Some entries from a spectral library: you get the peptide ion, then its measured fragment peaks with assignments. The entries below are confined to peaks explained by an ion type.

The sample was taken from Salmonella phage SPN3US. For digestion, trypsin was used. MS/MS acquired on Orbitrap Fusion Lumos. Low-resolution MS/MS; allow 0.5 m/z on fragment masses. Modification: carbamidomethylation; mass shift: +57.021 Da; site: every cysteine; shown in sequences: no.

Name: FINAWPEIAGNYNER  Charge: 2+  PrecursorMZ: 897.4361
[136.1,126](immonium Y) [159.1,214](immonium W) [175.1,176](y1) [233.2,210](a2) [243.1,85](b2-18) [261.2,190](b2) [375.2,480](b3) [418.2,102](y3 or a4) [446.2,279](b4) [604.3,127](a5)
[632.3,99](b5) [752.3,120](y6) [823.4,165](y7) [936.3,162](y8) [1162.5,1000](y10) [1163.4,137](y10 M+1)
Probability correct: 99%